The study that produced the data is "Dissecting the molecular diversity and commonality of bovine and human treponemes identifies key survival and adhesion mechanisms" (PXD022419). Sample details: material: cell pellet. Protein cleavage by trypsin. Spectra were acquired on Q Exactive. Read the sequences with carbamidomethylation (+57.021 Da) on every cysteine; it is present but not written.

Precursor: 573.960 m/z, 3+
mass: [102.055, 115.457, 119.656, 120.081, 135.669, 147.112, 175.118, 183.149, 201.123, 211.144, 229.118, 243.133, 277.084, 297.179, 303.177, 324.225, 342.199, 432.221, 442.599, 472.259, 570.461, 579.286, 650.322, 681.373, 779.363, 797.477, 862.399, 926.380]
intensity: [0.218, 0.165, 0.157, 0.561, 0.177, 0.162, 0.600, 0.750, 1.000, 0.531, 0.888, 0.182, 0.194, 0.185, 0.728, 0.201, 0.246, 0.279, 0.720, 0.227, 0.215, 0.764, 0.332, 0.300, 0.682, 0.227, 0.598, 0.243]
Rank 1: IDIEPLLM(ox)EAFEQR (confidence 99%)
Modified residues: oxidation on M8 | Chemical formula: C76H122N18O25S | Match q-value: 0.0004 | From protein: Probable tRNA sulfurtransferase (thiI, A0AA87TEW9) | Residues: 368-381 | Precursor neutral mass: 1718.858 Da | Order not shown by the fragments: I1-D2, E4-L6, L7-M8
Peak identities:
175.118: y1 +R
303.177: y2 +Q
432.221: y3 +E
579.286: y4 +F
650.322: y5 +A
779.363: y6 +E
229.118: b2 +ID
342.199: b3 +I
681.373: b6 +EPL
862.399: y7-CH4SO
201.123: a2
183.149: int PL-CO
211.144: int PL
243.133: int IE
277.084: int M(ox)E
324.225: int PLL
102.055: imm(E)
120.081: imm(F)